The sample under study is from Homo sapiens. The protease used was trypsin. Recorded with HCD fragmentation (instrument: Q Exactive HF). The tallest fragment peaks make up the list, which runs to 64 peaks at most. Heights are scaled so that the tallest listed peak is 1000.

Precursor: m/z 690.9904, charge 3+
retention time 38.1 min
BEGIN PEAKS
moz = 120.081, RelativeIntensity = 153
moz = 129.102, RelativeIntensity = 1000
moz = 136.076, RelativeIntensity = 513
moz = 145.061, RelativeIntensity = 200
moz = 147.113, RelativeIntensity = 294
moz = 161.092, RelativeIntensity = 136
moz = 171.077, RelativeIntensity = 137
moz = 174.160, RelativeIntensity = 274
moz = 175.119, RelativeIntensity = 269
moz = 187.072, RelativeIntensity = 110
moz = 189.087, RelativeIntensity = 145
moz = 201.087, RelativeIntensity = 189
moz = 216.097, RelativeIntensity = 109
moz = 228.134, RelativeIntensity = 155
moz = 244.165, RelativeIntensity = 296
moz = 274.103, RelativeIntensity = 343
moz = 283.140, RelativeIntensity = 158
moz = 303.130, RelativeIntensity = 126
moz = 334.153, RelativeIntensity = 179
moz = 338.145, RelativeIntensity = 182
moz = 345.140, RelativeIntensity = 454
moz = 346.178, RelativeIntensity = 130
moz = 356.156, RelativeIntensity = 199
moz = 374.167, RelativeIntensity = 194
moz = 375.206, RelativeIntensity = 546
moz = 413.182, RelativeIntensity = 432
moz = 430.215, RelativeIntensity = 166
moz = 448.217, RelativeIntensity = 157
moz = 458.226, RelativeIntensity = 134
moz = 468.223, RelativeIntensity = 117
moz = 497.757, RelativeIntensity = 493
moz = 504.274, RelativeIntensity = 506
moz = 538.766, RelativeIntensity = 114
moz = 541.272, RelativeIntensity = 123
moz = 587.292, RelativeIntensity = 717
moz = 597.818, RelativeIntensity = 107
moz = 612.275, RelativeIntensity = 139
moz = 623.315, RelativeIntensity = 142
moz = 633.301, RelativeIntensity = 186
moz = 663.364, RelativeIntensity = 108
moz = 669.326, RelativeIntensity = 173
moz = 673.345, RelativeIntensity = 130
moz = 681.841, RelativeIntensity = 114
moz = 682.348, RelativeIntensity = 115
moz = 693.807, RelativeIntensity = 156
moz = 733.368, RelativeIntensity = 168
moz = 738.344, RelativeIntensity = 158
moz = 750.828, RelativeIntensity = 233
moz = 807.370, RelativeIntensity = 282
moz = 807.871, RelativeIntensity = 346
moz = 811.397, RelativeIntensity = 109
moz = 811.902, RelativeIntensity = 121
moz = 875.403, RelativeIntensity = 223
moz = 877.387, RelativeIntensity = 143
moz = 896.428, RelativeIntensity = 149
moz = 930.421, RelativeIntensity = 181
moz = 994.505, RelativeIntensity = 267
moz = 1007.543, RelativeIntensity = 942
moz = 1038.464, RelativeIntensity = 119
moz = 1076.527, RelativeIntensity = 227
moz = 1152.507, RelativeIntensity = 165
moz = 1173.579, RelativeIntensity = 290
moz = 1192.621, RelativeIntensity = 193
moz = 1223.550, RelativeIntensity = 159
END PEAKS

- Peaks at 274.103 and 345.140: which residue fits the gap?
  Gap 71.037: alanine (A), residue mass 71.037.

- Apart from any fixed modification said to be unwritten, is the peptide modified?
  No, there is none to report.

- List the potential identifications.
  SGEAIINYANYHDTSPYR
Conf.: 99%
Could also be: none close

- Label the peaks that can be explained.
  175.119 y_1; 623.315 y_5; 738.344 y_6; 875.403 y_7; 1038.464 y_8; 1152.507 y_9; 1223.550 y_10; 612.275 y_10(2+); 693.807 y_11(2+); 750.828 y_12(2+); 807.370 y_13(2+); 145.061 b_2; 274.103 b_3; 345.140 b_4; 458.226 b_5; 136.076 immonium Y; 807.871 y_13(2+)+i

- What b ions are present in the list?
  b2, b3, b4 and b5.

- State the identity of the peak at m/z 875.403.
  Peak m/z 875.403 -> y_7: the last 7 residues (HDTSPYR), charge 1+.

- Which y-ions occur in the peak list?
  y1, y5, y6, y7, y8, y9, y10, y11, y12 and y13.